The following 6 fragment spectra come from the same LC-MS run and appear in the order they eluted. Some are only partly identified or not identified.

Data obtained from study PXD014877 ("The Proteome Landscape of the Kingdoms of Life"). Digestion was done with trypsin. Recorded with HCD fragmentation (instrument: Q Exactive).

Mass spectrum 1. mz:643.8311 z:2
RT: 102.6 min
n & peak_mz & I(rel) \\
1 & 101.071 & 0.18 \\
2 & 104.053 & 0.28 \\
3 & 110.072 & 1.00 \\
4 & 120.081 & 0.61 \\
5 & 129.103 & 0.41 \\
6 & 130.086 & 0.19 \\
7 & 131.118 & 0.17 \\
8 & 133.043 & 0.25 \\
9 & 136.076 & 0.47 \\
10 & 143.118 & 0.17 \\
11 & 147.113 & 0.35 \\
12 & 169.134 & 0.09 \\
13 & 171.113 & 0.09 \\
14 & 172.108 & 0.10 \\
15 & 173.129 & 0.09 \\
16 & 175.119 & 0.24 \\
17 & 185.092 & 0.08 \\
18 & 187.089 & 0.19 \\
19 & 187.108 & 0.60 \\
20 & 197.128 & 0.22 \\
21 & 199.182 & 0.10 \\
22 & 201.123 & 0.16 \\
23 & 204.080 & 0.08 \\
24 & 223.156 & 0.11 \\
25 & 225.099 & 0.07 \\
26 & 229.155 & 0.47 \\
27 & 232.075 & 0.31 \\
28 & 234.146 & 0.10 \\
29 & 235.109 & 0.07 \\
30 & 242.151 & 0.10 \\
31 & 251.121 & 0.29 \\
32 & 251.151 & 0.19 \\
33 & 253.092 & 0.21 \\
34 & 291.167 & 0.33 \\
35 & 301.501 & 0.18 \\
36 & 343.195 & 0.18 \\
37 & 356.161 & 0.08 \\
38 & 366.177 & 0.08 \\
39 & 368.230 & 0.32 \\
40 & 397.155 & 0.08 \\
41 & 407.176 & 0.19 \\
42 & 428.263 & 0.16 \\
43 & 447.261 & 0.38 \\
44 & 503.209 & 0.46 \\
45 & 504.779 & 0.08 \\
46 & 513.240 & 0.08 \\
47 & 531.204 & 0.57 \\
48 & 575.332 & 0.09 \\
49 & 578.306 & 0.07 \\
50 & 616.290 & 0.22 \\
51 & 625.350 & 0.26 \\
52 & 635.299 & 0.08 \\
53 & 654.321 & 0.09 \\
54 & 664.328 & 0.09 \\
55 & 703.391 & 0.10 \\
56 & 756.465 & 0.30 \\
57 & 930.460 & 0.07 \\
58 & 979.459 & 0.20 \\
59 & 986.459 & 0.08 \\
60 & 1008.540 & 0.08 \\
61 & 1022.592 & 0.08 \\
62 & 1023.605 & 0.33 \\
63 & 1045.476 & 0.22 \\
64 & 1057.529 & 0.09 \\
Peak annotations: [(147.113, "y1+ +K"), (234.146, "y2+ +S"), (291.167, "y3+ +G"), (447.261, "y5+ +GV"), (756.465, "y8+ +IPV"), (504.779, "y10++ +DH"), (531.204, "b4+"), (129.103, "y1-H2O+"), (130.086, "y1-NH3+"), (251.121, "a2+"), (503.209, "a4+"), (366.177, "internal DHI"), (104.053, "imm M"), (110.072, "imm H"), (120.081, "imm F")]
Candidate sequences:
1) MFDHIPVGVGSK (0.99)
Theoretical neutral mass: 1285.6489 Da; Share of listed intensity explained: 40%; Peptide ends: one end was not made by the enzyme; Residues whose order the peaks leave open: M1-F2, D3-H4, I5-V7, G8-V9

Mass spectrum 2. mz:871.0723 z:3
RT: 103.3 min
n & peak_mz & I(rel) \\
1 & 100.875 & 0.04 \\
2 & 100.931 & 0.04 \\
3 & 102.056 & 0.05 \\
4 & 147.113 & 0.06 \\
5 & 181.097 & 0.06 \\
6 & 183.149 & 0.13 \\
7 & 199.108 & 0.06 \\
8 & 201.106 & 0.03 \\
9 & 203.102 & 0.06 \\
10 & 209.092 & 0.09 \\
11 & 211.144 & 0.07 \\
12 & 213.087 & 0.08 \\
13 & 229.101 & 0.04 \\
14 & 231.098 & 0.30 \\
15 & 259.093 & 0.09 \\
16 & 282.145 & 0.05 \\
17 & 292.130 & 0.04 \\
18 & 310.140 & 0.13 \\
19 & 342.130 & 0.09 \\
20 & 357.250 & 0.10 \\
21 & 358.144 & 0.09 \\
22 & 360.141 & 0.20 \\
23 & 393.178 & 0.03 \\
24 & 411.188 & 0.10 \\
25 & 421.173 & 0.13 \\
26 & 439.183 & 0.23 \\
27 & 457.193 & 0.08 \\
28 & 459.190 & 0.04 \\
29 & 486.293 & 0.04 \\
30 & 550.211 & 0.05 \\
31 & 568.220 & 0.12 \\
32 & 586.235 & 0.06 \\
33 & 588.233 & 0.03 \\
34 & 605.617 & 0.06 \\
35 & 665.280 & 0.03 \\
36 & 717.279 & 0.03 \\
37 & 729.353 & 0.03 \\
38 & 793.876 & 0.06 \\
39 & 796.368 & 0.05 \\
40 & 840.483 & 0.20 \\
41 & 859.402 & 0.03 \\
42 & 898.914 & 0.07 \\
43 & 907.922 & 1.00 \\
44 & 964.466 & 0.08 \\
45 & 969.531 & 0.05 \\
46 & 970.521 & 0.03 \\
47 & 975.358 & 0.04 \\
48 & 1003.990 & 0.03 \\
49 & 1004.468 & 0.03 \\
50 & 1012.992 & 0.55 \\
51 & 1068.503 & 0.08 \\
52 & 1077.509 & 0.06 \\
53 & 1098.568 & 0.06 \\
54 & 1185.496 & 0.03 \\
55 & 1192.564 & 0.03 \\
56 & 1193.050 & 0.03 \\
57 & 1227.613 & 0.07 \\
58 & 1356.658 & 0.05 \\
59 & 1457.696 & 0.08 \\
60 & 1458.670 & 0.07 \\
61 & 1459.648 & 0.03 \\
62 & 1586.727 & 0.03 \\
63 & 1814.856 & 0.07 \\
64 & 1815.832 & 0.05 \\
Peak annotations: [(147.113, "y1+ +K"), (357.250, "y3+ +PI"), (486.293, "y4+ +E"), (840.483, "y7+ +PKE"), (969.531, "y8+ +E"), (1098.568, "y9+ +E"), (1227.613, "y10+ +E"), (1356.658, "y11+ +E"), (1457.696, "y12+ +T"), (729.353, "y12++"), (793.876, "y13++ +E"), (859.402, "y14++ +M"), (1814.856, "y15+ +P"), (907.922, "y15++"), (964.466, "y16++ +L"), (1012.992, "y17++ +P"), (1077.509, "y18++ +E"), (1192.564, "y20++ +TE"), (457.193, "b4+"), (586.235, "b5+ +E"), (796.368, "b7+ +PL"), (898.914, "y15-H2O++"), (1003.990, "y17-H2O++"), (1004.468, "y17-NH3++"), (1068.503, "y18-H2O++"), (209.092, "b2-H2O+"), (310.140, "b3-H2O+"), (439.183, "b4-H2O+"), (568.220, "b5-H2O+"), (665.280, "b6-H2O+"), (102.056, "a1+"), (199.108, "a2+"), (183.149, "internal PL-CO"), (201.106, "internal PM-CO"), (203.102, "internal TE-CO"), (211.144, "internal PL"), (213.087, "internal TE-H2O"), (229.101, "internal PM"), (231.098, "internal TE"), (259.093, "internal EE"), (342.130, "internal TEE-H2O"), (358.144, "internal PME"), (360.141, "internal TEE"), (459.190, "internal PMET"), (588.233, "internal PMETE"), (717.279, "internal PMETEE")]
Candidate sequences:
1) EPTEEPLPMETEEEEPKEEPIK picked at isotope +1 (0.99)
Theoretical neutral mass: 2609.1942 Da; Share of listed intensity explained: 85%; Residues whose order the peaks leave open: E1-P2, T3-E4, P16-E18, P20-I21

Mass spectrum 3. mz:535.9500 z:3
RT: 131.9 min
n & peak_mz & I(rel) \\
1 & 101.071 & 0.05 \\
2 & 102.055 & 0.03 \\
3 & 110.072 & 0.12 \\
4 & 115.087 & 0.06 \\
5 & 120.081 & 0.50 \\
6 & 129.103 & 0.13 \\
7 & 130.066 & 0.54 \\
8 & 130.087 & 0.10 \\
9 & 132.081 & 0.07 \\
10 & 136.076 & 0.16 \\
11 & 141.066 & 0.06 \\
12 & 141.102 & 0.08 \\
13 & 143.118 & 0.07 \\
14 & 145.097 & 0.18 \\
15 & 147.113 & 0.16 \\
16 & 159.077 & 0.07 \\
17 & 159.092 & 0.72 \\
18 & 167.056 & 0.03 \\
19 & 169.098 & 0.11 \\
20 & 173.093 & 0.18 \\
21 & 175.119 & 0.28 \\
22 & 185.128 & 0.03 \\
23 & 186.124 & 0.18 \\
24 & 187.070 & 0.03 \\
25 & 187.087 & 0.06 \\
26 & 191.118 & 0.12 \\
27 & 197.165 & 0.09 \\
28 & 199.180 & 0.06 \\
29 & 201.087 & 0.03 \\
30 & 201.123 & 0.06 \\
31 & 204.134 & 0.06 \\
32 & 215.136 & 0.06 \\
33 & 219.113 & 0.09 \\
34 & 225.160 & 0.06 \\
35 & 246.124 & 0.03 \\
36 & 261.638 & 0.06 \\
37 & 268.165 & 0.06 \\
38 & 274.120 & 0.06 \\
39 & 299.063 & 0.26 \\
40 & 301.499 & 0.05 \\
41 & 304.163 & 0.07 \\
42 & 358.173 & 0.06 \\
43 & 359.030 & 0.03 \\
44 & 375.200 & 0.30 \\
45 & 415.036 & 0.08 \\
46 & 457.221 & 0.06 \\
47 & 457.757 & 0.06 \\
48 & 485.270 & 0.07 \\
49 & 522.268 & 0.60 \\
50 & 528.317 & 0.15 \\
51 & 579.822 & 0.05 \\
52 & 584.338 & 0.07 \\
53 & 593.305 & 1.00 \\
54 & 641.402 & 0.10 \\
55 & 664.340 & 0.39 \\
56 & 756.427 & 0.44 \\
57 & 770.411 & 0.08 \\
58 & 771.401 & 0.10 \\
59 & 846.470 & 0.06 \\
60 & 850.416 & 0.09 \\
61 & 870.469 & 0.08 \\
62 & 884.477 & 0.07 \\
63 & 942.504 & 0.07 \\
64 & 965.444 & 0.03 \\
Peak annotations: [(175.119, "y1+ +R"), (304.163, "y2+ +E"), (375.200, "y3+ +A"), (522.268, "y4+ +F"), (261.638, "y4++"), (593.305, "y5+ +A"), (664.340, "y6+ +A"), (850.416, "y7+ +W"), (965.444, "y8+ +D"), (173.093, "b2+ +TA"), (528.317, "b5+ +VK[+57.0215]A"), (641.402, "b6+ +I"), (756.427, "b7+ +D"), (942.504, "b8+ +W"), (358.173, "y3-NH3+"), (145.097, "a2+"), (185.128, "internal AI"), (191.118, "internal AF-CO"), (201.087, "internal AE"), (219.113, "internal AF"), (485.270, "internal K[+57.0215]AID"), (102.055, "imm E"), (120.081, "imm F"), (159.092, "imm W")]
Candidate sequences:
1) TAVK[+57.0215]AIDWAAFAER (0.70)

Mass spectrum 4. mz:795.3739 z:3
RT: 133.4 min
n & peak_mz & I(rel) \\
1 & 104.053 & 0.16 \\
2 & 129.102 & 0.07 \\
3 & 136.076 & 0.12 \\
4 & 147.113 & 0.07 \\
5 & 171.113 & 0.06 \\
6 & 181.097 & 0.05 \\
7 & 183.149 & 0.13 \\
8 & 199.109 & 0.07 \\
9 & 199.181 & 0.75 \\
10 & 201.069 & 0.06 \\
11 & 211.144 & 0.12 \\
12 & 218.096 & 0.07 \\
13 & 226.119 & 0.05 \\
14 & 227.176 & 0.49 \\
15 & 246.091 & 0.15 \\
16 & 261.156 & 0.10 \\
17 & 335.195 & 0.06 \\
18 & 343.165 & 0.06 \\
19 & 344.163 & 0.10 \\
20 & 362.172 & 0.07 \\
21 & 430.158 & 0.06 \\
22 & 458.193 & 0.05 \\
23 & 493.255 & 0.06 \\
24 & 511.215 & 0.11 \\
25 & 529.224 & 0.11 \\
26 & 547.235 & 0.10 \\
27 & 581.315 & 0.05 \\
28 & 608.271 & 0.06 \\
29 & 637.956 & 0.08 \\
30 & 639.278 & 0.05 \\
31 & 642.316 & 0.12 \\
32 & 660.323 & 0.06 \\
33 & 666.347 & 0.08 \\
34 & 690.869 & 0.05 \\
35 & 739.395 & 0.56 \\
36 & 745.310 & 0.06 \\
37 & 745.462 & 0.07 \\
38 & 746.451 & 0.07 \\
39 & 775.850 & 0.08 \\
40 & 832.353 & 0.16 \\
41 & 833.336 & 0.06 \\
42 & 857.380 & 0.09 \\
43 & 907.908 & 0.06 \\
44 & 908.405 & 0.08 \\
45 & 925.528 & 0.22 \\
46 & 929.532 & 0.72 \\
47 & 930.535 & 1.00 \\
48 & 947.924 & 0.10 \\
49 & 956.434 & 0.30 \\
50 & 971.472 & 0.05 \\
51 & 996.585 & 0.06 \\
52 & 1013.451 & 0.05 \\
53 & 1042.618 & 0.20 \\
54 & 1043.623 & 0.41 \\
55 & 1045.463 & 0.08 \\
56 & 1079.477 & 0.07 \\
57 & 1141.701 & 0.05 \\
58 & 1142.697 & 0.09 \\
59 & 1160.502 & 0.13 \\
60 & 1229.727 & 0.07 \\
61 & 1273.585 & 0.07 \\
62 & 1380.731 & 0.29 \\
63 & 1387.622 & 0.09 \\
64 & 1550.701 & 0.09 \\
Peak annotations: [(147.113, "y1+ +K"), (261.156, "y2+ +N"), (608.271, "y5+ +DTM"), (1160.502, "y10+"), (1273.585, "y11+ +L"), (1387.622, "y12+ +N"), (1550.701, "y13+ +Y"), (775.850, "y13++"), (857.380, "y14++ +Y"), (907.908, "y15++ +T"), (956.434, "y16++ +P"), (1013.451, "y17++ +N"), (227.176, "b2+ +LI"), (129.102, "y1-H2O+"), (947.924, "y16-NH3++"), (199.181, "a2+"), (344.163, "internal PTY-H2O"), (362.172, "internal PTY"), (639.278, "internal PTYYN"), (104.053, "imm M"), (136.076, "imm Y"), (908.405, "y15++ M+1")]
Candidate sequences:
1) LIMNPTYYNLDNVSHDTMNK picked at isotope +1 (0.99)
Theoretical neutral mass: 2382.0984 Da; Share of listed intensity explained: 34%; Residues whose order the peaks leave open: D11-H15, D16-M18

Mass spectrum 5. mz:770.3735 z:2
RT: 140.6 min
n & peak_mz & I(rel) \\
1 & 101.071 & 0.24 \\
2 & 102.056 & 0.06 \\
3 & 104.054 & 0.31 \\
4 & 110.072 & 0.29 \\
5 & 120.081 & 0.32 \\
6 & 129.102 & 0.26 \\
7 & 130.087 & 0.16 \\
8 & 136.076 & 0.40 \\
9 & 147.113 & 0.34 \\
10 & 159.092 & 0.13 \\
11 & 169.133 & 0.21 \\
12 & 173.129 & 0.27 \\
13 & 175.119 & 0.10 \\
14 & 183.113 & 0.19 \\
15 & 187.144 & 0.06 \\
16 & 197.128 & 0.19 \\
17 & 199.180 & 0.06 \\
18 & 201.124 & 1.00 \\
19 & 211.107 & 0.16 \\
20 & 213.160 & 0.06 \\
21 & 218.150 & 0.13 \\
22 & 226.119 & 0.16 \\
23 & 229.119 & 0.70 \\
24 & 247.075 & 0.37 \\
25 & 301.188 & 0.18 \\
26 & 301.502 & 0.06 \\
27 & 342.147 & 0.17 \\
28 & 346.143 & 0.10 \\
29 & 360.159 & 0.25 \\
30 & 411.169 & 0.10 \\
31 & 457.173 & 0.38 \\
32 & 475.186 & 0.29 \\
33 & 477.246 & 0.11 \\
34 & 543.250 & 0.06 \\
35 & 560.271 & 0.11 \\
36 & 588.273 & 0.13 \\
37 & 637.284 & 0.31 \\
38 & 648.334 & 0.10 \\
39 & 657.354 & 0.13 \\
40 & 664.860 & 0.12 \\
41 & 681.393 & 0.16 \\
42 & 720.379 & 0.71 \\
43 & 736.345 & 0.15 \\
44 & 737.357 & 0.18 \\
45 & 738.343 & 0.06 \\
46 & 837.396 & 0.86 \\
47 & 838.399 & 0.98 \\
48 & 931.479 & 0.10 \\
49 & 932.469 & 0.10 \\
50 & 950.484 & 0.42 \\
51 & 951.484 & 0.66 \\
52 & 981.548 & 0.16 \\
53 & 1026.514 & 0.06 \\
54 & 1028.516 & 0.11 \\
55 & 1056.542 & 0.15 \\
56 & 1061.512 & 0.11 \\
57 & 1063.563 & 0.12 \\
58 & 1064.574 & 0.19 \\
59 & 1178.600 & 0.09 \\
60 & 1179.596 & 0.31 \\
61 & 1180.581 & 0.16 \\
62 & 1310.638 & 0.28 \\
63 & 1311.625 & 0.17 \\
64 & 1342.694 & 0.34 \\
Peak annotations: [(147.113, "y1+ +K"), (218.150, "y2+ +A"), (477.246, "y4+ +C[+57.0215]V"), (637.284, "y5+ +C[+57.0215]"), (736.345, "y6+ +V"), (837.396, "y7+ +T"), (950.484, "y8+ +I"), (1063.563, "y9+ +L"), (1178.600, "y10+ +D"), (229.119, "b2+ +EV"), (360.159, "b3+ +M"), (475.186, "b4+ +D"), (588.273, "b5+ +L"), (1061.512, "b9+"), (129.102, "y1-H2O+"), (130.087, "y1-NH3+"), (932.469, "y8-H2O+"), (211.107, "b2-H2O+"), (342.147, "b3-H2O+"), (457.173, "b4-H2O+"), (102.056, "a1+"), (201.124, "a2+"), (560.271, "a5+"), (247.075, "internal MD"), (346.143, "internal VMD"), (104.054, "imm M"), (838.399, "y7+ M+1"), (951.484, "y8+ M+1"), (1064.574, "y9+ M+1"), (1179.596, "y10+ M+1")]
Candidate sequences:
1) EVMDLITVC[+57.0215]C[+57.0215]VAK picked at isotope +2 (0.90)
Theoretical neutral mass: 1536.7350 Da; Share of listed intensity explained: 60%; Residues whose order the peaks leave open: E1-V2, C10-V11

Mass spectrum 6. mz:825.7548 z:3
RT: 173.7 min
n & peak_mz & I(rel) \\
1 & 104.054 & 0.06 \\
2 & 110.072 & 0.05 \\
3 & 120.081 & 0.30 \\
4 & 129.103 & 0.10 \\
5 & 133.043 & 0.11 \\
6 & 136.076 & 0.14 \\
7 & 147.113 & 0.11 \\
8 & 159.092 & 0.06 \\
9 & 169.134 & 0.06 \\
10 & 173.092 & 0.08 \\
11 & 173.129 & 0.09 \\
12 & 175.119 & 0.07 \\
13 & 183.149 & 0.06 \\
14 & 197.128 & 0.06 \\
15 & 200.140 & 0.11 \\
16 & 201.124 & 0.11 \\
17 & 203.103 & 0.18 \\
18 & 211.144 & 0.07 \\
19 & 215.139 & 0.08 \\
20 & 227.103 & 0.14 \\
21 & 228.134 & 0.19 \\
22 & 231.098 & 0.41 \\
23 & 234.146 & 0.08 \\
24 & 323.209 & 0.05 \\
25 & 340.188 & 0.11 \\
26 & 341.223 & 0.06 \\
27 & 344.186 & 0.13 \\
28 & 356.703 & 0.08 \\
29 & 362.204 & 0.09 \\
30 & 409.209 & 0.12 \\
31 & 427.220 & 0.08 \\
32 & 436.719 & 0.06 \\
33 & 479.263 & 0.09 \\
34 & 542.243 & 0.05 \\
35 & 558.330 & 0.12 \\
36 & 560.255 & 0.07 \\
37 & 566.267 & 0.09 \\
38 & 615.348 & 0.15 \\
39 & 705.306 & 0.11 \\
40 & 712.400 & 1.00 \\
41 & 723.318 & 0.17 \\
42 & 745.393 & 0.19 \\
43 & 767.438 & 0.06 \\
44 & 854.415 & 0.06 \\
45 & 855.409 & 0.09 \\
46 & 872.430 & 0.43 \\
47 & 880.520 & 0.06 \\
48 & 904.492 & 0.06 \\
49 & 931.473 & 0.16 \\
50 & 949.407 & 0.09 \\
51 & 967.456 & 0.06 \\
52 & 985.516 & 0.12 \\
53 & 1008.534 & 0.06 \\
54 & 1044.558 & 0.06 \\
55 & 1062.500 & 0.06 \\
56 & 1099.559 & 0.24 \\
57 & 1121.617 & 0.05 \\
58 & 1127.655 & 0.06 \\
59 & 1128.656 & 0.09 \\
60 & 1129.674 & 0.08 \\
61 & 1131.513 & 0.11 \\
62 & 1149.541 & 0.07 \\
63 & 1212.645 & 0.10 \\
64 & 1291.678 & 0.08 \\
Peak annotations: [(147.113, "y1+ +K"), (234.146, "y2+ +S"), (362.204, "y3+ +Q"), (558.330, "y5+ +PV"), (615.348, "y6+ +G"), (712.400, "y7+ +P"), (356.703, "y7++"), (872.430, "y8+ +C[+57.0215]"), (436.719, "y8++"), (985.516, "y9+ +I"), (1099.559, "y10+ +N"), (1212.645, "y11+ +I"), (231.098, "b2+ +TE"), (344.186, "b3+ +L"), (560.255, "b5+ +TD"), (723.318, "b6+ +Y"), (949.407, "b8+ +PE"), (1062.500, "b9+ +I"), (1149.541, "b10+ +S"), (129.103, "y1-H2O+"), (173.092, "y3-NH3++"), (854.415, "y8-H2O+"), (855.409, "y8-NH3+"), (427.220, "b4-H2O+"), (542.243, "b5-H2O+"), (705.306, "b6-H2O+"), (1131.513, "b10-H2O+"), (203.103, "a2+"), (169.134, "internal PV-CO"), (173.129, "internal IS-CO"), (197.128, "internal PV"), (200.140, "internal IN-CO"), (201.124, "internal IS"), (215.139, "internal LT"), (227.103, "internal PE"), (228.134, "internal IN"), (340.188, "internal PEI"), (479.263, "internal PGPVQ"), (133.043, "imm C(cam)"), (136.076, "imm Y")]
Candidate sequences:
1) TELTDYPEISIINIC[+57.0215]PGPVQSK picked at isotope +1 (0.99)
Theoretical neutral mass: 2473.2410 Da; Share of listed intensity explained: 73%; Residues whose order the peaks leave open: T1-E2, T4-D5, P7-E8, P18-V19